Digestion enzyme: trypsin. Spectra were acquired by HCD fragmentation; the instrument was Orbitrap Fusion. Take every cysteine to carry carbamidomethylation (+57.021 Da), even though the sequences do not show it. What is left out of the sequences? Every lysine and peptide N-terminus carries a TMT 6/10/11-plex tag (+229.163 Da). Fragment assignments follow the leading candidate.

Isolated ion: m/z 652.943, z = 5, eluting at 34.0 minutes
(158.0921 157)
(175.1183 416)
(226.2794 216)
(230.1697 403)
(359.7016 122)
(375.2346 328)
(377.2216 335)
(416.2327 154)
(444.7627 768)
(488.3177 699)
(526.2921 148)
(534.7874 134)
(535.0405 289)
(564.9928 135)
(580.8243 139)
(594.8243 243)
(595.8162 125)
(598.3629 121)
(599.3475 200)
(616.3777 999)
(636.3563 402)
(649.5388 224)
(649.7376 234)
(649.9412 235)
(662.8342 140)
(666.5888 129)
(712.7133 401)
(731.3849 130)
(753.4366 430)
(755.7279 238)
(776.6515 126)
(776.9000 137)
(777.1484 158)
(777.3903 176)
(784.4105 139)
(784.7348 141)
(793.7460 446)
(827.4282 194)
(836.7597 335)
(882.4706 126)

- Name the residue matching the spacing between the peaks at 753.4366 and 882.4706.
  The difference is 129.0340, which corresponds to glutamate (E), residue mass 129.0426.

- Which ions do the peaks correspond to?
  616.3777 -> y5, 444.7627 -> b4²⁺, 488.3177 -> y4, 793.7460 -> b14³⁺, 753.4366 -> y6, 175.1183 -> y1, 230.1697 -> tag ion, 636.3563 -> b10³⁺, 712.7133 -> b12³⁺, 377.2216 -> y6²⁺, 836.7597 -> b15³⁺, 375.2346 -> y3, 594.8243 -> b6²⁺, 755.7279 -> b13³⁺, 649.9412 -> parent-NH3⁵⁺ 13C2, 649.7376 -> parent-NH3⁵⁺ 13C, 649.5388 -> parent-NH3⁵⁺, 599.3475 -> y5-NH3, 158.0921 -> y1-NH3, 416.2327 -> b2, 526.2921 -> b5²⁺, 564.9928 -> b8³⁺, 882.4706 -> y7, 598.3629 -> y5-H2O

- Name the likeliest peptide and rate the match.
  ADKDYHFKVDNDENEHQLSLR 99%

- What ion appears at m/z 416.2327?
  m/z 416.2327: b2, the first 2 residues (AD), charge 1+.

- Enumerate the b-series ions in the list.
  b2, b4, b5, b6, b8, b10, b12, b13, b14 and b15.

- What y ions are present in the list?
  y1, y3, y4, y5, y6 and y7.